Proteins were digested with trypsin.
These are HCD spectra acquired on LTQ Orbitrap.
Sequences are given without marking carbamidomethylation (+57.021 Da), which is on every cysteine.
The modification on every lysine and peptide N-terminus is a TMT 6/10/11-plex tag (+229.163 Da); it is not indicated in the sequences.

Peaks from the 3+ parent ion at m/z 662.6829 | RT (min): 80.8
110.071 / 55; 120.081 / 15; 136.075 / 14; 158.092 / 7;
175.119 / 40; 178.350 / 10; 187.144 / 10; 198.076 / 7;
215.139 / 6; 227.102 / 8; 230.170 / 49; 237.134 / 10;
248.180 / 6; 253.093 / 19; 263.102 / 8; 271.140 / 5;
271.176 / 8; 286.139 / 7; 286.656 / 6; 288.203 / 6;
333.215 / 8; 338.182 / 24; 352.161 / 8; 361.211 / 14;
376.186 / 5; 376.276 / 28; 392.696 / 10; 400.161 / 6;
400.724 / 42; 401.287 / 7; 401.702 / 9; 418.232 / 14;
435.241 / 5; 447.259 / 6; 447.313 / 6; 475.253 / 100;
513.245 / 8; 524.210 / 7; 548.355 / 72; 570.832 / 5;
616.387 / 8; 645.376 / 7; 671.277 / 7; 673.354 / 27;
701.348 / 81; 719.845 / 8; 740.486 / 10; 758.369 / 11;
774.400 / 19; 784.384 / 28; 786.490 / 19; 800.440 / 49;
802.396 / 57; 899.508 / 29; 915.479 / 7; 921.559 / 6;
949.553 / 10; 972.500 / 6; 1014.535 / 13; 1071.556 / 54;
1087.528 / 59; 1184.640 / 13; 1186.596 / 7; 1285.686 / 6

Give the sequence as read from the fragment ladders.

At charge 3+, a precursor m/z of 662.6829 gives a neutral mass of 1985.027 Da.

y-ion series, C-terminus onward, starting at 19.018 (water plus a proton):
y1 175.119: +156.101 = R
y2 288.203: +113.084 = L/I
y3 401.287: +113.084 = L/I
y4 548.355: +147.068 = F
y6 800.440: +252.085 = maybe D + H; order not shown
y7 899.508: +99.068 = V
y8 1014.535: +115.027 = D
y9 1071.556: +57.021 = G
y10 1184.640: +113.084 = L/I
y11 1285.686: +101.046 = T
MH+ minus the last y ion: 700.35 = a gap of unknown composition

b ladder, read from the N-terminal end, beginning with a proton (1.007):
b1 361.211: +360.204 = M with the terminal +229.16
b2 418.232: +57.021 = G
b3 475.253: +57.021 = G
b5 701.348: +226.095 = maybe E + P; order not shown
b6 802.396: +101.048 = T
b7 915.479: +113.083 = L/I
b8 972.500: +57.021 = G
b9 1087.528: +115.028 = D
b10 1186.596: +99.068 = V

From these steps alone: MGG{226.095}TLGDV{252.085}FLLR. Any L could be I.

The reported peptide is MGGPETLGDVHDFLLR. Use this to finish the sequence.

226.095 = PE (calculated 226.095)
252.085 = HD (calculated 252.086)
The peptide's calculated mass is 1985.024 Da.

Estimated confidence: almost certain
Identified fragments:
b3: 475.25
b5: 701.35
y4: 548.36
b9: 1087.53
b6: 802.40
H immonium: 110.07
y9: 1071.56
y6: 800.44
intact tag: 230.17
y6²⁺: 400.72
y1: 175.12
y7: 899.51
b6-H2O: 784.38
a5: 673.35
a6: 774.40
int(HD): 253.09
F immonium: 120.08
b2: 418.23
b1: 361.21
y10: 1184.64
y8: 1014.54
int(VH): 237.13
int(TL-CO): 187.14
int(DVH): 352.16
b12²⁺: 719.85
a1: 333.22
int(PE): 227.10
int(DF): 263.10
y2-NH3: 271.18
int(HDFL): 513.25
y5-H2O: 645.38
y3: 401.29
b10: 1186.60
y1-NH3: 158.09
b7: 915.48
int(LGD): 286.14
int(HDF): 400.16
b8: 972.50
y11: 1285.69
y2: 288.20
int(TL): 215.14
a3: 447.26
int(DFL): 376.19